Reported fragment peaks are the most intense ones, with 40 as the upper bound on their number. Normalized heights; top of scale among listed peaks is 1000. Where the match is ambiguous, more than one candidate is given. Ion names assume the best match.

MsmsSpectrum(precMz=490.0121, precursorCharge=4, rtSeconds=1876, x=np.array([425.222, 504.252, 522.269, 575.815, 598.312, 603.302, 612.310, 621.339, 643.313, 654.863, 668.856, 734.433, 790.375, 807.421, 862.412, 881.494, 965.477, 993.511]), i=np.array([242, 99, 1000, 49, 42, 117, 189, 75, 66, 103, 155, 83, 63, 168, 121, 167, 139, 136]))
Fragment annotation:
y3 425.22
y4-H2O 504.25
y4 522.27
y10-NH3++ 575.82
b12-H2O++ 603.30
b12++ 612.31
y5 621.34
b7 643.31
b13++ 668.86
y6 734.43
b8 790.38
y14++ 807.42
y7 881.49
Peptide call: ASGKPDSFTGKFLVPSYR [90%]
Calculated monoisotopic mass: 1956.0105 Da; Share of listed intensity explained: 82%; Cleavages seen: 8 of 17; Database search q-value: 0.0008; Source protein: Oxygen-evolving enhancer protein 1-1, chloroplastic (PSBO1, P23321); Location: 220-237; Specificity: one end was not made by the enzyme; Residues the ladder does not order: A1-K4, P5-S7, T9-K11, S16-R18

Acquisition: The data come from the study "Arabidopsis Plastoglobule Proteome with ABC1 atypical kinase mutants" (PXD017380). Origin (species): Arabidopsis thaliana. Sample conditions: strain: Col-0; time: 2.5 weeks growth; medium: soil, 16 hour photoperiod. For digestion, trypsin was used. Instrument = Q Exactive.